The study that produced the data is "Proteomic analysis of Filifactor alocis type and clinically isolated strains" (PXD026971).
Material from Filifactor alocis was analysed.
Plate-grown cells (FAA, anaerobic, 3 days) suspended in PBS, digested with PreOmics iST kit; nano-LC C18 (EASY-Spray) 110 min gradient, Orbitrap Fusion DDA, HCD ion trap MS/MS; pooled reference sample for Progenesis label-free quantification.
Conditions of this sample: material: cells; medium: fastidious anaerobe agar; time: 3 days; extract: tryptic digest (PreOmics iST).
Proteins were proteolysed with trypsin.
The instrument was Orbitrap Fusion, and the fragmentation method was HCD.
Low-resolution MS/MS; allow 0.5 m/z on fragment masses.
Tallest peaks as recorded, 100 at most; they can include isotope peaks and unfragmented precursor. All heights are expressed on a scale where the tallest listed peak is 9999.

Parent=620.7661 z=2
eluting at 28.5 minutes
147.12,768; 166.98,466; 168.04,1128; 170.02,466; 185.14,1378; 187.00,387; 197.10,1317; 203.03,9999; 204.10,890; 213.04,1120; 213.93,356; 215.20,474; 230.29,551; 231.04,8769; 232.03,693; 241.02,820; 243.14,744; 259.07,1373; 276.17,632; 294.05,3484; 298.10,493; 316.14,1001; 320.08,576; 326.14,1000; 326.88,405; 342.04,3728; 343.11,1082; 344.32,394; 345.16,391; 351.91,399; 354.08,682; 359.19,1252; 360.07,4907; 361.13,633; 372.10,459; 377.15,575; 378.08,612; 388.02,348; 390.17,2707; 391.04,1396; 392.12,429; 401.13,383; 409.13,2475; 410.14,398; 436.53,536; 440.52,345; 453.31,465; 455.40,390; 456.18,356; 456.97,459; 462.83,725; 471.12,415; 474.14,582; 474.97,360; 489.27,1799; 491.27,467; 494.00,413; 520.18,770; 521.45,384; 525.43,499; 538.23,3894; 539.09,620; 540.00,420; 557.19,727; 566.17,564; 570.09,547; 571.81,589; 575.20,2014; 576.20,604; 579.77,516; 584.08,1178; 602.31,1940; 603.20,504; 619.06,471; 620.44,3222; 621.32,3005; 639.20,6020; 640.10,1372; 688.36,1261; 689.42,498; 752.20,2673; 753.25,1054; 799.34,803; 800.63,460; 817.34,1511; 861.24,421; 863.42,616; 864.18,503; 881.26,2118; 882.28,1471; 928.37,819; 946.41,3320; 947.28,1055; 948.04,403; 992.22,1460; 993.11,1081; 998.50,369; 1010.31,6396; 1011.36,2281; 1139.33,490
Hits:
* TEEELTEDM[+15.9949]K, probability 0.99
Theoretical neutral mass: 1239.5177 Da
Error: -0.0 ppm
Explained intensity: 55%
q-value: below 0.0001
Protein: CTP synthase (pyrG, D6GSP4)
Protein's organism: Filifactor alocis
Ions assigned: 147.12 -> y(1), 203.03 -> a(2), 213.04 -> b(2)-H2O, 231.04 -> b(2), 276.17 -> y(2)-H2O, 294.05 -> y(2), 342.04 -> b(3)-H2O, 360.07 -> b(3), 361.13 -> b(3) 13C, 409.13 -> y(3), 410.14 -> y(3) 13C, 471.12 -> b(4)-H2O, 489.27 -> b(4), 520.18 -> y(4)-H2O, 538.23 -> y(4), 539.09 -> y(4) 13C, 584.08 -> b(5)-H2O, 602.31 -> b(5), 603.20 -> b(5) 13C, 639.20 -> y(5), 640.10 -> y(5) 13C, 752.20 -> y(6), 753.25 -> y(6) 13C, 881.26 -> y(7), 882.28 -> y(7) 13C, 1010.31 -> y(8), 1011.36 -> y(8) 13C, 1139.33 -> y(9)